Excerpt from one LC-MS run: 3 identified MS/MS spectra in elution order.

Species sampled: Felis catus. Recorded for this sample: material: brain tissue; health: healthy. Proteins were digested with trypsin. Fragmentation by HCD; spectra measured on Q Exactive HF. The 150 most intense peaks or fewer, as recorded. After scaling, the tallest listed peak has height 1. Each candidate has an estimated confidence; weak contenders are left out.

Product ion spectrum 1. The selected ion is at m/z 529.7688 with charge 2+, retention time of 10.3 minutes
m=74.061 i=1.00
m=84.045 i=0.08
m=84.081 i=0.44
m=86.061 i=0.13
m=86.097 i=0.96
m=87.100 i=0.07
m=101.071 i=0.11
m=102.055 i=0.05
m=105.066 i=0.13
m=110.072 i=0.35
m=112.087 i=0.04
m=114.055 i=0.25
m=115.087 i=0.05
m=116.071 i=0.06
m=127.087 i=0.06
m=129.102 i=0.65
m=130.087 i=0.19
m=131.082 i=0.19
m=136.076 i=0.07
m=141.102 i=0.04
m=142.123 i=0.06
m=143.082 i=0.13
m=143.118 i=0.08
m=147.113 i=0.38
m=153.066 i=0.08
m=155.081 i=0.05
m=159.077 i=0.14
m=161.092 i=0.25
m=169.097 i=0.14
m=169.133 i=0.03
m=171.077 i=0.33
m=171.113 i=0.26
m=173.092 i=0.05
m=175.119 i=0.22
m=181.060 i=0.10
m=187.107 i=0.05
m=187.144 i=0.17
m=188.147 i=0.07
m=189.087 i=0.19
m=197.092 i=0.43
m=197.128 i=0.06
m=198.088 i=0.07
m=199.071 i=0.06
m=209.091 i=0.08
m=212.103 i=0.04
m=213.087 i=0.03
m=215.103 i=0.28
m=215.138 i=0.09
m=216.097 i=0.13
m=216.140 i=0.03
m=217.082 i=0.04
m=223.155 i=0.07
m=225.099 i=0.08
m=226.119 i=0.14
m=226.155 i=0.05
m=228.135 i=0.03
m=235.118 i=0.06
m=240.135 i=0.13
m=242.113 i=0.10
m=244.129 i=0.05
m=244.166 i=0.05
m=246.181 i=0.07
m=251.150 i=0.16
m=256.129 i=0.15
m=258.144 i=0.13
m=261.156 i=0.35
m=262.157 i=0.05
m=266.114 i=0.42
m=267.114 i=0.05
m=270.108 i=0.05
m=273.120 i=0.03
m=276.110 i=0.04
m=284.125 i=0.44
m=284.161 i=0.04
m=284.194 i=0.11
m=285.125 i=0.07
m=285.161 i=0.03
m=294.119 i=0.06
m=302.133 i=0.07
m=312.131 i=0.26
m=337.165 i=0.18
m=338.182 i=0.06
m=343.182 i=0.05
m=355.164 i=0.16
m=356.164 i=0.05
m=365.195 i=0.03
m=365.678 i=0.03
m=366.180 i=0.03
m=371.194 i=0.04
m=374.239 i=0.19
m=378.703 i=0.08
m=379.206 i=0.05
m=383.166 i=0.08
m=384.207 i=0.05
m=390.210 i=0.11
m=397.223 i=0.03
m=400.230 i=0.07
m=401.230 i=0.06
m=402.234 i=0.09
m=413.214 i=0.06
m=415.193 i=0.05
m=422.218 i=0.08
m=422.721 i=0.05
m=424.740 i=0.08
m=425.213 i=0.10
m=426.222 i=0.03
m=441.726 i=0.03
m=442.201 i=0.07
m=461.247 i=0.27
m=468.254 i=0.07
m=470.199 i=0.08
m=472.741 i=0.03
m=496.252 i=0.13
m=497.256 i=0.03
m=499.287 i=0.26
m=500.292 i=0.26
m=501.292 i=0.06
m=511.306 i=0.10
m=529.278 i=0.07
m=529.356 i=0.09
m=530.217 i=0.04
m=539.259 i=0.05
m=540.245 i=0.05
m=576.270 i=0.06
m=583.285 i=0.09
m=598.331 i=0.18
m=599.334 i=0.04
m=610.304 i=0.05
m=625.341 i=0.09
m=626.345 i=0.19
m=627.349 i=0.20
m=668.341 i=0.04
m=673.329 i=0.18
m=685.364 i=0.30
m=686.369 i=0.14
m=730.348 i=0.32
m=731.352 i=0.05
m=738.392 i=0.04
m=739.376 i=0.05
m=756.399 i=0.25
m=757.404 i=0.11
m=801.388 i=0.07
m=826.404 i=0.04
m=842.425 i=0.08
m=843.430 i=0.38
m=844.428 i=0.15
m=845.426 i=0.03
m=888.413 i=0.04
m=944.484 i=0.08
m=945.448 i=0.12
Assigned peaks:
y1 +R 175.119
y4 +GTG 390.210
y5 +A 461.247
y6 +D 576.270
y7 +P 673.329
y7++ 337.165
y8 +G 730.348
y8++ 365.678
y9 +A 801.388
y10 +S 888.413
y11 +G 945.448
b2 +LG 171.113
b3 +S 258.144
b3-H2O 240.135
a2 143.118
Imm-T 74.061
Imm-L/I 86.097
Imm-R-NH3 112.087
Imm-L/I iso1 87.100
y8 iso1 731.352
Best hit: LGSAGPDAGTGR
Match probability: 0.99
Calculated mass: 1057.5152 Da
Precursor error: +7.4 ppm
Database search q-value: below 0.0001
Observed mass: 1057.523 Da

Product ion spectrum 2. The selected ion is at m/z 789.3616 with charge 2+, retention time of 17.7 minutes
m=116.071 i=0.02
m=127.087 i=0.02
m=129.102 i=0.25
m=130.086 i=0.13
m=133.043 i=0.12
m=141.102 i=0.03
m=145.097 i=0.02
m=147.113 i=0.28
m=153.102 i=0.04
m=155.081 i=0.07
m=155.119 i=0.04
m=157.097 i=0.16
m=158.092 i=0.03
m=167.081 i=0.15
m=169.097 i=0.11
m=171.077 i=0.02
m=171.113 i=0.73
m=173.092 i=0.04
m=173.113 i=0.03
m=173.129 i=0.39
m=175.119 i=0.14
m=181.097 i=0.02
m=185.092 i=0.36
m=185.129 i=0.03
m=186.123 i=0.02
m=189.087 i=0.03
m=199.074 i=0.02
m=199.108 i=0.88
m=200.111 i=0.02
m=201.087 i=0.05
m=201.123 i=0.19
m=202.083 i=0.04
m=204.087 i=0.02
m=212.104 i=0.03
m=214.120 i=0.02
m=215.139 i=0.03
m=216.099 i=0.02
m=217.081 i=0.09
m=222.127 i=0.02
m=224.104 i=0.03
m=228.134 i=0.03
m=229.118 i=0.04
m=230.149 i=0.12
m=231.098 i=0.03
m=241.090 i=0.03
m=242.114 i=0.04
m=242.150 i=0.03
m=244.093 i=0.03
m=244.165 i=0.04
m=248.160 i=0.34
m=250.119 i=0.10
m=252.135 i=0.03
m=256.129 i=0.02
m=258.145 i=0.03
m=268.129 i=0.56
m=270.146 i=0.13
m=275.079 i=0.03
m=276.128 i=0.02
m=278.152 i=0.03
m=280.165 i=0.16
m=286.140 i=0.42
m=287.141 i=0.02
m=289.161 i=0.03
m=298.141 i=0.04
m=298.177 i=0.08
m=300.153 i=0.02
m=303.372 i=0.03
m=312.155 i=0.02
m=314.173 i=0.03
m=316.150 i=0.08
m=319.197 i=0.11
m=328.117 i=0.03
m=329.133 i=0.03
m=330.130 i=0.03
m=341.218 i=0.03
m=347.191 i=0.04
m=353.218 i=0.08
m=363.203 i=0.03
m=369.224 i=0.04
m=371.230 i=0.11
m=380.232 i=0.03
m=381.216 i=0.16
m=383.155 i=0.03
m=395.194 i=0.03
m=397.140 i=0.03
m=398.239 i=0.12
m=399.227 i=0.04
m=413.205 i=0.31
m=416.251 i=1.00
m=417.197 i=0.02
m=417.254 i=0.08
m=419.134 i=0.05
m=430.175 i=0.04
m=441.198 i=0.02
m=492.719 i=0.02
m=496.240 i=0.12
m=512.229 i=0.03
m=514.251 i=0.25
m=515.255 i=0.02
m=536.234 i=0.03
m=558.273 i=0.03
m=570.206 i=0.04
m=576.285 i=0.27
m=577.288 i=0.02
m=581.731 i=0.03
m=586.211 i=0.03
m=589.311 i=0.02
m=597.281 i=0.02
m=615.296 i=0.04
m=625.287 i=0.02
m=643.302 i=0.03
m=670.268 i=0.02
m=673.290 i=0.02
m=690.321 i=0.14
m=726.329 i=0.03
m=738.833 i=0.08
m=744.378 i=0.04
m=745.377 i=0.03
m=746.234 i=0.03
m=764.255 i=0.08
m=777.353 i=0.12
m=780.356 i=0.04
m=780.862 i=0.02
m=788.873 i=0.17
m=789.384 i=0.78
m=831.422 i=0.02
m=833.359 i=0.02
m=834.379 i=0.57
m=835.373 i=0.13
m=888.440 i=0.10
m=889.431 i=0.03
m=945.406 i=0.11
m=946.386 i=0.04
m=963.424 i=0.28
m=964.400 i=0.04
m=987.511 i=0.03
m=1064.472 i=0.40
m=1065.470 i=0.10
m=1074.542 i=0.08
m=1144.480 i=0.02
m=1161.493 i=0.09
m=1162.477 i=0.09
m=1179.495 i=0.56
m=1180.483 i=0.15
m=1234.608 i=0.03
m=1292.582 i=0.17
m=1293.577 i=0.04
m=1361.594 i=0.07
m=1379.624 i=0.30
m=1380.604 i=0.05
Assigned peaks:
y1 +K 147.113
y2 +T 248.160
y3 +A 319.197
y4 +P 416.251
y5 +C(cam) 576.285
y6 +N 690.321
y7 +S 777.353
y8 +G 834.379
y9 +E 963.424
y10 +T 1064.472
y11 +D 1179.495
y12 +L 1292.582
y13 +S 1379.624
y14++ +P 738.833
b2 +TP 199.108
b3 +S 286.140
b4 +L 399.227
b5 +D 514.251
b6 +T 615.296
b11 1162.477
y1-H2O 129.102
y1-NH3 130.086
y2-H2O 230.149
y4-H2O 398.239
y5-H2O 558.273
y6-NH3 673.290
y9-H2O 945.406
y9-NH3 946.386
y11-H2O 1161.493
y11-NH3++ 581.731
y13-H2O 1361.594
b2-H2O 181.097
b3-H2O 268.129
b4-H2O 381.216
b5-H2O 496.240
b6-H2O 597.281
b7-H2O 726.329
a2 171.113
a3 258.145
a4 371.230
prec-H2O++ 780.356
int. PA-CO 141.102
int. AT-CO 145.097
int. AT-H2O 155.081
int. PS-CO 157.097
int. PS-H2O 167.081
int. PA 169.097
int. AT 173.092
int. SL-CO 173.129
int. PS 185.092
int. DT-CO 189.087
int. SL 201.123
int. SN 202.083
int. DT 217.081
int. LD 229.118
int. TE 231.098
int. PAT-H2O 252.135
int. PAT 270.146
int. NC(cam) 275.079
int. PSL-H2O 280.165
int. SLD-H2O 298.141
int. PSL 298.177
int. SLD 316.150
int. PSLD 413.205
int. SLDT 417.197
int. GSNC(cam) 419.134
int. C(cam)PAT 430.175
Imm-C(cam) 133.043
b2 iso1 200.111
b3 iso1 287.141
y4 iso1 417.254
b5 iso1 515.255
y5 iso1 577.288
prec-H2O++ iso1 780.862
y10 iso1 1065.470
y12 iso1 1293.577
Best hit: TPSLDTEGSNC(cam)PATK
Match probability: 0.99
Calculated mass: 1576.7039 Da
Precursor error: +3.0 ppm
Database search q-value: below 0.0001
Observed mass: 1576.709 Da

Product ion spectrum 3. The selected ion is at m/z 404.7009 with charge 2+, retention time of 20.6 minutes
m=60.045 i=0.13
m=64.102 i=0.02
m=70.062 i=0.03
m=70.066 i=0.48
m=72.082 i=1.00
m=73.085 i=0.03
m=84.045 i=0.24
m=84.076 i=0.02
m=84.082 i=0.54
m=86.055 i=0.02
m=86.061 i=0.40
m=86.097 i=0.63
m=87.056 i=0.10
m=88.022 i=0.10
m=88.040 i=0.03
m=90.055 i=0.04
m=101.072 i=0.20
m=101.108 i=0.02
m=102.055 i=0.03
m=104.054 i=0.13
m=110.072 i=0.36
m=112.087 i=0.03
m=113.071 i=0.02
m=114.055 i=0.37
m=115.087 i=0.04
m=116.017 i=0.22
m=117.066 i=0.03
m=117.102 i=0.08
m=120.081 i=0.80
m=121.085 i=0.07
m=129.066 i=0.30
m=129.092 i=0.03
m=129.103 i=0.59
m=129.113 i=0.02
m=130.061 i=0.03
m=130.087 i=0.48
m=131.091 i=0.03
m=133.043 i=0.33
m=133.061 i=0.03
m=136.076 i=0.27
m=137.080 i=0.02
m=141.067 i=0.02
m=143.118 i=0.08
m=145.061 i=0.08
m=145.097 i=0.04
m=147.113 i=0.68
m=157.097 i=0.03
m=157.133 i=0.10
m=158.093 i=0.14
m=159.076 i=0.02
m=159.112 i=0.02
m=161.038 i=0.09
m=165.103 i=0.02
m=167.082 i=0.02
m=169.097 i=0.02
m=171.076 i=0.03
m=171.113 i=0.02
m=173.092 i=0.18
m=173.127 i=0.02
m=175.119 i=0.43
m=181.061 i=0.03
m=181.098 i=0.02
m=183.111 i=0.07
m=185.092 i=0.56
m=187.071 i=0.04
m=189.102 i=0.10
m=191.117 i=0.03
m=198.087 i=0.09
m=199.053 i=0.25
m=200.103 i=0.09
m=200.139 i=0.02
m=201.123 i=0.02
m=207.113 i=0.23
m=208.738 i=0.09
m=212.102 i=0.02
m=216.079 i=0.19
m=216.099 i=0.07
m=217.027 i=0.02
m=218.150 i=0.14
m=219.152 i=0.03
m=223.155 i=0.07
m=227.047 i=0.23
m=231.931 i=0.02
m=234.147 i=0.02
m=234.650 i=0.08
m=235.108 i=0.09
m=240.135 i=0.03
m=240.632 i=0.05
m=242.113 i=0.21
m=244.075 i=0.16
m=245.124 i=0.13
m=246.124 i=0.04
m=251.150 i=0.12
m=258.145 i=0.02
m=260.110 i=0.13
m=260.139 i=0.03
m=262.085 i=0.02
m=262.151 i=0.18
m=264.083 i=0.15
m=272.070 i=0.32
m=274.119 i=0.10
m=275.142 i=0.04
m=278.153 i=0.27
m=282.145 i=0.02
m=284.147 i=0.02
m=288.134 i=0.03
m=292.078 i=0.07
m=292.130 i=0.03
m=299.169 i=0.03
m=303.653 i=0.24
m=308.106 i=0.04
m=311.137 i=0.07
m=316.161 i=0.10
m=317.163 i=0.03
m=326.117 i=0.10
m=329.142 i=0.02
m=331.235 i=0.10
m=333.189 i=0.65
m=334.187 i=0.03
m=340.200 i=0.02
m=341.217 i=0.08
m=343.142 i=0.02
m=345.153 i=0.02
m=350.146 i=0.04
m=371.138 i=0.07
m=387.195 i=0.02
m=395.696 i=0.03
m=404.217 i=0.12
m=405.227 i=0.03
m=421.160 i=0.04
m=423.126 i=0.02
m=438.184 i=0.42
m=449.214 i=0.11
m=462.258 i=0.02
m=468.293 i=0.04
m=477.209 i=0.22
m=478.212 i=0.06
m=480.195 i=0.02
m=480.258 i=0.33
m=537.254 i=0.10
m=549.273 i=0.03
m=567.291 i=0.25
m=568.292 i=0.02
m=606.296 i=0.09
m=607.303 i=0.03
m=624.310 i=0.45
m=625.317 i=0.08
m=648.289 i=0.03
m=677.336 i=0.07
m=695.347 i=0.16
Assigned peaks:
y1 +R 175.119
y2 +S 262.151
y3 +A 333.189
y4 +F 480.258
y4++ 240.632
y5 +S 567.291
y5++ 284.147
y6 +G 624.310
y7 +A 695.347
b1 +(ac)-A 114.055
b2 +A 185.092
b3 +G 242.113
b4 +S 329.142
y1-NH3 158.093
y2-NH3 245.124
y3-NH3 316.161
y5-H2O 549.273
y5-H2O++ 275.142
y6-H2O 606.296
y6-H2O++ 303.653
y7-H2O 677.336
b2-H2O 167.082
b4-H2O 311.137
a1 86.061
a2 157.097
prec-H2O++ 395.696
int. AGS-H2O 198.087
int. AGS 216.099
int. GSF-H2O 274.119
int. GSF 292.130
Imm-S 60.045
Imm-R-NH3 112.087
Imm-F 120.081
Imm-R 129.113
Imm-F iso1 121.085
y3-NH3 iso1 317.163
y5 iso1 568.292
y6-H2O iso1 607.303
y6 iso1 625.317
Best hit: (ac)-AAGSFASR
Match probability: 0.99
Calculated mass: 807.3875 Da
Precursor error: -0.3 ppm
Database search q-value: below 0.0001
Observed mass: 807.387 Da